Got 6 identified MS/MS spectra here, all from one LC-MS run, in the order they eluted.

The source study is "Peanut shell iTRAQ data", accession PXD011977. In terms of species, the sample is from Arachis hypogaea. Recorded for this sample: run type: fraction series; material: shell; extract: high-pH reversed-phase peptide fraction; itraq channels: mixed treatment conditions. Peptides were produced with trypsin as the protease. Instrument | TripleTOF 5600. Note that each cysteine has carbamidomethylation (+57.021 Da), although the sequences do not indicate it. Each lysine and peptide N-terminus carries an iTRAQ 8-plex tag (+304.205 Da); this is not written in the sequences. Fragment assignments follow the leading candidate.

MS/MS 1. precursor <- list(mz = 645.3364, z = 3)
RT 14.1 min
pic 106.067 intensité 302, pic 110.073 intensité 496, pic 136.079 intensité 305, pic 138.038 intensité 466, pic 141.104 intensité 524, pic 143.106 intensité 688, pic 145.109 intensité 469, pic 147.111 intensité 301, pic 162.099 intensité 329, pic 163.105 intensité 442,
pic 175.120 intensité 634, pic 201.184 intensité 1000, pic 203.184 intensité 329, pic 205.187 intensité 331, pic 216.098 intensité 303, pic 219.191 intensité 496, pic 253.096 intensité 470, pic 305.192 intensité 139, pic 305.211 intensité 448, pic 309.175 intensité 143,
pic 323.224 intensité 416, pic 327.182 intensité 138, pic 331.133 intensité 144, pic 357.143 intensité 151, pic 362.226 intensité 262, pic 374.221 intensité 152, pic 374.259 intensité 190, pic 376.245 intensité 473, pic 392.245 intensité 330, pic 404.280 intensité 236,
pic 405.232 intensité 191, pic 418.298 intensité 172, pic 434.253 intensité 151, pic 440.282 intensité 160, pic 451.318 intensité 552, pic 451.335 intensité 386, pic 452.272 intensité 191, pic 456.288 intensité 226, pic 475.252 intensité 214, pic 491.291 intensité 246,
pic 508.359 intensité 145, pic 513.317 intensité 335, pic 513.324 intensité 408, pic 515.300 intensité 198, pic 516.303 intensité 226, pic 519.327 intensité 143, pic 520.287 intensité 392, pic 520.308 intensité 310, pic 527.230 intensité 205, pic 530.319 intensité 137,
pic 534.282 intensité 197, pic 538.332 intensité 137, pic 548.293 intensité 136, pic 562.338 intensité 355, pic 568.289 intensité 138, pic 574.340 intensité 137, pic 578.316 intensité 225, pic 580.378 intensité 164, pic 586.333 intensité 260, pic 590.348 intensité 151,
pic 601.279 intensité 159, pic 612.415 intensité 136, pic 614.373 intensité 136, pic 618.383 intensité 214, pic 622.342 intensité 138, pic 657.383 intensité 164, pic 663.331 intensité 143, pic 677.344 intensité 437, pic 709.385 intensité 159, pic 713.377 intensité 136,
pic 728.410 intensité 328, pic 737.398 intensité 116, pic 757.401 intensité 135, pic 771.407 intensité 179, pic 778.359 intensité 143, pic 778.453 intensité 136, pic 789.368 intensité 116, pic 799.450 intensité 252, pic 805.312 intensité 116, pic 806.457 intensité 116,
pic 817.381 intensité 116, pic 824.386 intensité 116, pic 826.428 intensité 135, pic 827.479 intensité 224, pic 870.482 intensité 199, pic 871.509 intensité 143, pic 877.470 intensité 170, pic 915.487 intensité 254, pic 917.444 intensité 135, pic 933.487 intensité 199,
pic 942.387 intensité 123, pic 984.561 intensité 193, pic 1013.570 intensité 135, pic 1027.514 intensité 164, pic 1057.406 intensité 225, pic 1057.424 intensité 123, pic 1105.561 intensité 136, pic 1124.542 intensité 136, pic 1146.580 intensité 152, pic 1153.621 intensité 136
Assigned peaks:
m/z 175.12: y1
m/z 392.25: b1
m/z 515.30: y5
m/z 520.31: b2
m/z 586.33: y6
m/z 728.41: y8
m/z 757.40: b5-H2O
m/z 799.45: y9
m/z 870.48: y10
m/z 915.49: b7-H2O
m/z 933.49: b7
Ranking:
- SQPASSAMAAAAATAPAR - highly likely, 90%

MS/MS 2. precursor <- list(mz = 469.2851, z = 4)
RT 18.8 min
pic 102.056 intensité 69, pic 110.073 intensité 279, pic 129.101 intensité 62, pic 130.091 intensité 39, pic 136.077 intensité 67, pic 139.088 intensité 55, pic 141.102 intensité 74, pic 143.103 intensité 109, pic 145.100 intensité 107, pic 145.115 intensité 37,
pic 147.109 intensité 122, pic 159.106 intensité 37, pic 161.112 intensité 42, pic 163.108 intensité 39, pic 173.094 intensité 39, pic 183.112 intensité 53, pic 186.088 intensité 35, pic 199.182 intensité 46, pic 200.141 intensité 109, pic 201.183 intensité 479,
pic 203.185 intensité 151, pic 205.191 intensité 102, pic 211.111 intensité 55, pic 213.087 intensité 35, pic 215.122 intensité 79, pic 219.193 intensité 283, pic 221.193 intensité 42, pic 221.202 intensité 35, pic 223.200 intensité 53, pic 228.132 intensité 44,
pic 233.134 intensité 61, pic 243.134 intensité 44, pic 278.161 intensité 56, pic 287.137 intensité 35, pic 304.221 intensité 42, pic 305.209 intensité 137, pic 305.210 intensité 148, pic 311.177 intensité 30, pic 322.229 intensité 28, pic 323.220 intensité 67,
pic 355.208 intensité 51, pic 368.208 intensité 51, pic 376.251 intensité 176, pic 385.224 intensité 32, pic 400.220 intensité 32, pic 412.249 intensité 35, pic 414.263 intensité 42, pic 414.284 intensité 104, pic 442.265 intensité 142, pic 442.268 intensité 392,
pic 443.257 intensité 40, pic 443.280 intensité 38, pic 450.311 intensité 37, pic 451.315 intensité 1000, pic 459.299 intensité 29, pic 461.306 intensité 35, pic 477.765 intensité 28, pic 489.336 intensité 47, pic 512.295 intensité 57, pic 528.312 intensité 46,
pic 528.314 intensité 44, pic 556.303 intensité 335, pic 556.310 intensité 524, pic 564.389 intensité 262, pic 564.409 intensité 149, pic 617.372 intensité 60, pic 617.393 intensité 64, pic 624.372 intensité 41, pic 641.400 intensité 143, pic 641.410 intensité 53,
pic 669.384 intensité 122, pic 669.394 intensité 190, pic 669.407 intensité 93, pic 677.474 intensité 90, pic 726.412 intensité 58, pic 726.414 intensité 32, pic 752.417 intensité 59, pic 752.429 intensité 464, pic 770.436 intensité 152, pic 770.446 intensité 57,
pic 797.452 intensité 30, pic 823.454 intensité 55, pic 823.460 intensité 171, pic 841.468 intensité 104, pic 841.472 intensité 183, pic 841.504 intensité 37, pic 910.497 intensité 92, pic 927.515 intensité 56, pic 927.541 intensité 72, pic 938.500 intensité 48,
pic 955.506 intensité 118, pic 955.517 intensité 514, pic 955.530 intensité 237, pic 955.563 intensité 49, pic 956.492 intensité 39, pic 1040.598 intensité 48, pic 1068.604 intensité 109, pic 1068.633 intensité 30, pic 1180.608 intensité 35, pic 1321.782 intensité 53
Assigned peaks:
m/z 102.06: imm E
m/z 110.07: imm H
m/z 305.21: intact tag
m/z 414.28: a1
m/z 442.27: b1
m/z 451.32: y1
m/z 528.31: a2
m/z 556.31: b2
m/z 564.41: y2
m/z 641.40: a3
m/z 669.39: b3
m/z 677.47: y3
m/z 752.43: b4-H2O
m/z 770.45: b4
m/z 823.46: b5-H2O
m/z 841.47: b5
m/z 938.50: b6-NH3
m/z 955.53: b6
m/z 1068.60: b7
m/z 1180.61: b8-NH3
Ranking:
- HNITANIELIK - almost certain, 99%

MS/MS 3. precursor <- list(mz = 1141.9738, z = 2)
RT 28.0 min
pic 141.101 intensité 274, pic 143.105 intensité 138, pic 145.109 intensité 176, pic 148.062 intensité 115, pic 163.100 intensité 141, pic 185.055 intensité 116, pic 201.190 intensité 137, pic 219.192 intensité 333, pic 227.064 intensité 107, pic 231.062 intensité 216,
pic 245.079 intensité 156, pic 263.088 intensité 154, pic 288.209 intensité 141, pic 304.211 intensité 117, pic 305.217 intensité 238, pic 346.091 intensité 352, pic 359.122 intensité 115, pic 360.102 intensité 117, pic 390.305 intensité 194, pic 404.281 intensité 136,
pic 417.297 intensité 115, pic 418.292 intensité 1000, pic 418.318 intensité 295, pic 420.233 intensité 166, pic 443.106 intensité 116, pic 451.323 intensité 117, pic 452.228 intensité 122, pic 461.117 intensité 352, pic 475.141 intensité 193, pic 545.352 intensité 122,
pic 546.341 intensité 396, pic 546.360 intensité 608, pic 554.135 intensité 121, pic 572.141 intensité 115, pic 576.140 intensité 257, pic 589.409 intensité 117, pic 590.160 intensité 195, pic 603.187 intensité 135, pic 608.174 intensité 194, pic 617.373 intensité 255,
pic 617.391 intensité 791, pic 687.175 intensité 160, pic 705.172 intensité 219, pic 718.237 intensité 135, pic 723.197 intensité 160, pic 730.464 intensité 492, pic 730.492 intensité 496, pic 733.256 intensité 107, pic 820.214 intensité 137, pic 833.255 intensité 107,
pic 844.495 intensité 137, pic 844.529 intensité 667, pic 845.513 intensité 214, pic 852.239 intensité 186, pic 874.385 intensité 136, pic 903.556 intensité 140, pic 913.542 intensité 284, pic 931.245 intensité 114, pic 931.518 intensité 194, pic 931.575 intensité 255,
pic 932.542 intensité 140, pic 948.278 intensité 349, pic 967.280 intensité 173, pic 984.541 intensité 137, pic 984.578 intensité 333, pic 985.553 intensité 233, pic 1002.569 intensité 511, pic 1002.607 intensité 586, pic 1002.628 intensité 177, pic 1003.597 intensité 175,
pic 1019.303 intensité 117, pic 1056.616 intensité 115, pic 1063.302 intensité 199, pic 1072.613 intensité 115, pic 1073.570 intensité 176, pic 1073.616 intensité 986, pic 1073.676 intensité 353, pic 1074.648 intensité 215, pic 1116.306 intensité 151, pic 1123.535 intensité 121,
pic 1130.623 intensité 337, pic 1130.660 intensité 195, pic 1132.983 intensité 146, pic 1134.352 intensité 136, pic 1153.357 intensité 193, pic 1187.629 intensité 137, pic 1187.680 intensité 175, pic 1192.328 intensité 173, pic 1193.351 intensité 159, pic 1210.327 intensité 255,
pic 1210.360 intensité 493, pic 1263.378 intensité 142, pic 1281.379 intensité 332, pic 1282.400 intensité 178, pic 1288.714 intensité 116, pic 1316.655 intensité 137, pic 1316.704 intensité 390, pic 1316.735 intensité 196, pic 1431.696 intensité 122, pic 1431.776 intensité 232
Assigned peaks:
m/z 148.06: y1
m/z 231.06: internal DD
m/z 245.08: y2-H2O
m/z 263.09: y2
m/z 346.09: internal DDD
m/z 359.12: internal GGED
m/z 360.10: y3-H2O
m/z 390.31: a1
m/z 418.29: b1
m/z 461.12: internal DDDD
m/z 475.14: y4-H2O
m/z 546.36: b2
m/z 589.41: a3
m/z 590.16: y5-H2O
m/z 608.17: y5
m/z 617.39: b3
m/z 705.17: y6-H2O
m/z 723.20: y6
m/z 730.46: b4
m/z 844.53: b5
m/z 852.24: y7
m/z 903.56: a6
m/z 913.54: b6-H2O
m/z 931.58: b6
m/z 967.28: y8
m/z 984.58: b7-H2O
m/z 985.55: b7-NH3
m/z 1002.61: b7
m/z 1056.62: b8-NH3
m/z 1073.62: b8
m/z 1130.66: b9
m/z 1132.98: p-H2O 2+
m/z 1153.36: y10
m/z 1187.68: b10
m/z 1192.33: y11-H2O
m/z 1210.36: y11
m/z 1263.38: y12-H2O
m/z 1281.38: y12
m/z 1316.70: b11
Ranking:
- LQALNSAAGGEDEDDDDDE - almost certain, 99%

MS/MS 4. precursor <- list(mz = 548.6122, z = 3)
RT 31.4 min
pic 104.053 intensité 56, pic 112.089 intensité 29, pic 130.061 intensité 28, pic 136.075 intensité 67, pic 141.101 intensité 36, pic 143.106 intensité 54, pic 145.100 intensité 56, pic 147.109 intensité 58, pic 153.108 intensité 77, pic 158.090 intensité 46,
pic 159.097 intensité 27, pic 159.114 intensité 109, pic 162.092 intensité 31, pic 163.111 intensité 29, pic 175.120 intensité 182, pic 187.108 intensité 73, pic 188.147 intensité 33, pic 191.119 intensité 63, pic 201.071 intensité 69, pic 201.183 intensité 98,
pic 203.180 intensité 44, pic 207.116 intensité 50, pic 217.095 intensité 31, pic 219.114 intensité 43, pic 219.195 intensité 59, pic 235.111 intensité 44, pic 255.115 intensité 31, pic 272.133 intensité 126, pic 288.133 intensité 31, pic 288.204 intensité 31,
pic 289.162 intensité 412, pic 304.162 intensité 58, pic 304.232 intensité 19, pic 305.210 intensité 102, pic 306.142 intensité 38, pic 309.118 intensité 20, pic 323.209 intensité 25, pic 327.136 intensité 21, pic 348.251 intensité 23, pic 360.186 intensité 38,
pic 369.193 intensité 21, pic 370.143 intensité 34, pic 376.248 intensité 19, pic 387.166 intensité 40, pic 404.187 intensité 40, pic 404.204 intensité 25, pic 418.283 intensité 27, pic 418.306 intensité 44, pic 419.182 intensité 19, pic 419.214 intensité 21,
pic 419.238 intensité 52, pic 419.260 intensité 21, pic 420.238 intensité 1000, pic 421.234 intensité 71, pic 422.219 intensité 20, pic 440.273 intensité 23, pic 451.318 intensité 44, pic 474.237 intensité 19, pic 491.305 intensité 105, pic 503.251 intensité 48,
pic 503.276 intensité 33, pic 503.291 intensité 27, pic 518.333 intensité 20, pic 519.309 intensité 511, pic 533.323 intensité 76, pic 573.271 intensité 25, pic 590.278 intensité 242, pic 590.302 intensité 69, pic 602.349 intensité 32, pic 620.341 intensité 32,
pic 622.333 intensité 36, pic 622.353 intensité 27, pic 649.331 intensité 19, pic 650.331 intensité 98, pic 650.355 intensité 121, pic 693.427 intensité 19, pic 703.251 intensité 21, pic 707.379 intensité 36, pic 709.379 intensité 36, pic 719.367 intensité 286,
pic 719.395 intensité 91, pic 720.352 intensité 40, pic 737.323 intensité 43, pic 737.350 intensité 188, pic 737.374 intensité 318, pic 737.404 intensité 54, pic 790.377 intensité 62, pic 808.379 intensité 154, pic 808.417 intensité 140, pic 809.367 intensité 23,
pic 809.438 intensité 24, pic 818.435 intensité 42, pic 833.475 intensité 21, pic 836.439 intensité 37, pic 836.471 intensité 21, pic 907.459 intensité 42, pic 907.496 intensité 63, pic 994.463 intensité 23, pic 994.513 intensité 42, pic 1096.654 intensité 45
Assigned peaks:
m/z 104.05: imm M
m/z 158.09: y1-NH3
m/z 159.11: internal SV-CO
m/z 175.12: y1
m/z 187.11: internal SV
m/z 191.12: internal AF-CO
m/z 219.11: internal AF
m/z 272.13: y2-NH3
m/z 288.13: internal AFS-H2O
m/z 289.16: y2
m/z 305.21: intact tag
m/z 306.14: internal AFS
m/z 387.17: y3-NH3
m/z 404.19: y3
m/z 420.24: b1
m/z 491.31: a2
m/z 503.25: y4
m/z 519.31: b2
m/z 573.27: y5-NH3
m/z 590.28: y5
m/z 622.35: a3
m/z 650.36: b3
m/z 709.38: a4
m/z 719.37: b4-H2O
m/z 737.35: y6
m/z 737.37: b4
m/z 790.38: y7-H2O
m/z 808.38: y7
m/z 818.44: b5-H2O
m/z 836.44: b5
m/z 907.46: y8
m/z 907.50: b6
m/z 994.51: y9
Ranking:
- DVMSVAFSVDNR - almost certain, 99%

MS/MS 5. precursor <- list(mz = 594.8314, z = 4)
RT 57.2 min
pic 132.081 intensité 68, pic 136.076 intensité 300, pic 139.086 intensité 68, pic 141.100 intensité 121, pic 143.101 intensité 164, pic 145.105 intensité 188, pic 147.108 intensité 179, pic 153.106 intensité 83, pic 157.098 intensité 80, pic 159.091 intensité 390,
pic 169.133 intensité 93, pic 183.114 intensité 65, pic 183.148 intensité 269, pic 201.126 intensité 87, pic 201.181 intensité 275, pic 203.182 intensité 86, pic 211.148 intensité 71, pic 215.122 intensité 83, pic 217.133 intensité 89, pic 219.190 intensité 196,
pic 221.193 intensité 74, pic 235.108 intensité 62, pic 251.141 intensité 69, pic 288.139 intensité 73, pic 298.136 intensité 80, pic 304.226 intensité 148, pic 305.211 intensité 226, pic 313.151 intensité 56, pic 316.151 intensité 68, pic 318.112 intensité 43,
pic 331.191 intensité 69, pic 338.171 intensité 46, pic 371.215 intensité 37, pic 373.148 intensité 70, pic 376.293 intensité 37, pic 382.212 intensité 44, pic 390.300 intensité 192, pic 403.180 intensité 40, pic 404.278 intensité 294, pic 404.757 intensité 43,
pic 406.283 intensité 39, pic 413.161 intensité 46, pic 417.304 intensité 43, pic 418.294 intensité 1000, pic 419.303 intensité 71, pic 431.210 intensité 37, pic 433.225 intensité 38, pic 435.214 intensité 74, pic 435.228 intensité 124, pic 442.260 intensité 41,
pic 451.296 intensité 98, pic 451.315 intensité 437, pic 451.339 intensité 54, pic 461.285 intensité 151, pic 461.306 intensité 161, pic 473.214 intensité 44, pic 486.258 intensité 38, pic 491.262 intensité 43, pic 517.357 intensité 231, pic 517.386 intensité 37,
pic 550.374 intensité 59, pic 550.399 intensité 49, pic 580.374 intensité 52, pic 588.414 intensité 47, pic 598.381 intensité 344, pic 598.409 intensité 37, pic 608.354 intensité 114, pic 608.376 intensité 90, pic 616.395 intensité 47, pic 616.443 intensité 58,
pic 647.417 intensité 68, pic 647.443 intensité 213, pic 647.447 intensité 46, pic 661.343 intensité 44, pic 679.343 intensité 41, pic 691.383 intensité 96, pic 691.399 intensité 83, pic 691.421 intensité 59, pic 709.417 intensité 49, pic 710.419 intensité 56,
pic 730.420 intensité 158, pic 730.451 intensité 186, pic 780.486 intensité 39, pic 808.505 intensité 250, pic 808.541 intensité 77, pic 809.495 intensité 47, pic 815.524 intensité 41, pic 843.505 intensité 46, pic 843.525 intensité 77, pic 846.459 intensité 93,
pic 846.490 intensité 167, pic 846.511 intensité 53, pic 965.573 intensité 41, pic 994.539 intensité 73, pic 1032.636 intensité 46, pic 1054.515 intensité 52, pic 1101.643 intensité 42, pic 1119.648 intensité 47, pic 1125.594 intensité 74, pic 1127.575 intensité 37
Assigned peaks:
m/z 136.08: imm Y
m/z 159.09: imm W
m/z 305.21: intact tag
m/z 318.11: internal MDA
m/z 376.29: a1
m/z 404.28: b1
m/z 451.32: y1
m/z 461.31: b2
m/z 580.37: a3
m/z 608.38: b3
m/z 647.44: y3
m/z 691.40: b4-H2O
m/z 709.42: b4
m/z 1125.59: b8
Ranking:
- VGFTVMDAWLAYAPVK - highly likely, 90%

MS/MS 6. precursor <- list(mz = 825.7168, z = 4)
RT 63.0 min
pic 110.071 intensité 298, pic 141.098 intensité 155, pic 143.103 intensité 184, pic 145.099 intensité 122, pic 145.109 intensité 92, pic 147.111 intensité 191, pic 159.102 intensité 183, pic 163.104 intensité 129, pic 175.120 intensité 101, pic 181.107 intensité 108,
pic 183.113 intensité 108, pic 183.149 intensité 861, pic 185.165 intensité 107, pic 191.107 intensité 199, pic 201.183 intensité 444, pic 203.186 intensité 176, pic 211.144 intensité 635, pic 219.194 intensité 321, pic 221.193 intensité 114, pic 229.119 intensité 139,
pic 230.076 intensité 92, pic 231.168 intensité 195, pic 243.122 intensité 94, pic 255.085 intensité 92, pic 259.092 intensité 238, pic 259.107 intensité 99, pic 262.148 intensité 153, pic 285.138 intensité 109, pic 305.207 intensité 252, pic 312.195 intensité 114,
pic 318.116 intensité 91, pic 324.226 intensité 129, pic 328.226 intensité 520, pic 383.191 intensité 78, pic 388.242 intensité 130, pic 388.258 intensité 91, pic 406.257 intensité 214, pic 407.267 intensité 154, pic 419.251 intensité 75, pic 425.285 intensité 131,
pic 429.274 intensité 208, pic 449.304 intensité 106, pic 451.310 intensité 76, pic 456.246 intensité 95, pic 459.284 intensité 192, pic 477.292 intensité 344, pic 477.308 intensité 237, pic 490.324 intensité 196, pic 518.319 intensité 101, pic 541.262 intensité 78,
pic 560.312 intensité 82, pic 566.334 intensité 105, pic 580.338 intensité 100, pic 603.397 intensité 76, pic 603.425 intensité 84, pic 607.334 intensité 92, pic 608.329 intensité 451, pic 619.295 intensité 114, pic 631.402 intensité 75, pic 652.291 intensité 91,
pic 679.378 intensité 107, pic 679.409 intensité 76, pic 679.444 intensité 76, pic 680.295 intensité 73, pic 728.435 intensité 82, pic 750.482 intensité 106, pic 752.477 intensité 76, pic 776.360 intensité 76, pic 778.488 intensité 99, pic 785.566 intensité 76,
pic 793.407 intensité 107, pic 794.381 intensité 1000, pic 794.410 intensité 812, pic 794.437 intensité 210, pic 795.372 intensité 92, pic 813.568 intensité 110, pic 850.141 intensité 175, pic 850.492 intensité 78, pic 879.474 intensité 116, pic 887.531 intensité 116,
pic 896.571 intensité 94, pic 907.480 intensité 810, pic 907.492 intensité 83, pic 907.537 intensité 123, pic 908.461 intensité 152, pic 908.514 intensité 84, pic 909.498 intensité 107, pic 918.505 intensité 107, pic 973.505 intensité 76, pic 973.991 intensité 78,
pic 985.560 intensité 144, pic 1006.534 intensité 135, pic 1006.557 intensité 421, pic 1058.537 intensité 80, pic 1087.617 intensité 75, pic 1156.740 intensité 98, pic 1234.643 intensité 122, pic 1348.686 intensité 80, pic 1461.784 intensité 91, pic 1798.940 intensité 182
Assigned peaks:
m/z 110.07: imm H
m/z 231.17: y2
m/z 324.23: internal PLL
m/z 328.23: y3
m/z 406.26: b1
m/z 429.27: y4
m/z 449.30: a2
m/z 456.25: internal LDNL
m/z 459.28: b2-H2O
m/z 477.29: b2
m/z 580.34: a3
m/z 608.33: b3
m/z 679.38: b4
m/z 750.48: internal FLGK
m/z 752.48: y7
m/z 794.41: b5
m/z 850.14: b18 3+
m/z 907.48: b6
m/z 973.51: b15 2+
m/z 1006.56: b7
m/z 1058.54: b17 2+
m/z 1234.64: b9
m/z 1348.69: b10
m/z 1461.78: b11
m/z 1798.94: b14
Ranking:
- TAMADLVLDNLEAHFLGKPLLTPLV - almost certain, 99%